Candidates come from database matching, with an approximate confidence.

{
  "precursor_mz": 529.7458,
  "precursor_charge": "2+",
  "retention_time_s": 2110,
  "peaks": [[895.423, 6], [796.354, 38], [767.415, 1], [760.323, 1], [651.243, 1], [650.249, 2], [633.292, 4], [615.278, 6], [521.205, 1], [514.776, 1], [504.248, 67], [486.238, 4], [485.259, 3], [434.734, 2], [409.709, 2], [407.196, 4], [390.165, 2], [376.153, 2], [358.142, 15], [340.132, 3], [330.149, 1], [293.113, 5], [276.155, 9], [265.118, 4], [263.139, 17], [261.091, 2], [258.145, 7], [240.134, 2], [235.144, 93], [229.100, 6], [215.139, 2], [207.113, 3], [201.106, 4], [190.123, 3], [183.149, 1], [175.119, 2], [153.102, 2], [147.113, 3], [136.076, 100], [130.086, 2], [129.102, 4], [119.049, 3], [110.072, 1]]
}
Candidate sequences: {"YVYQ(+0.98)PMEK": "99%"}
Mods: deamidation on Q4 | Precursor mass error: -1.9 ppm | Explained intensity: 92% | Source protein: Coatomer subunit delta (ARCN1, P48444) | Residues: 56-63 | Observed mass: 1057.477 Da | Order not fixed by the main ion series: none
Peak labels:
129.102,y(1)-H2O
130.086,y(1)-NH3
136.076,imm. Y
147.113,y(1)
201.106,internal PM-CO
229.100,internal PM
235.144,a(2)
258.145,y(2)-H2O
261.091,internal ME
263.139,b(2)
265.118,internal YQ(+0.98)-CO
276.155,y(2)
293.113,internal YQ(+0.98)
358.142,internal Q(+0.98)PM
390.165,y(3)-NH3
407.196,y(3)
486.238,y(4)-H2O
504.248,y(4)
521.205,internal YQ(+0.98)PM
615.278,y(5)-H2O
633.292,y(5)
796.354,y(6)
895.423,y(7)

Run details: The sample is from Homo sapiens. The peptides come from proteins digested with trypsin. Fragmentation method: HCD.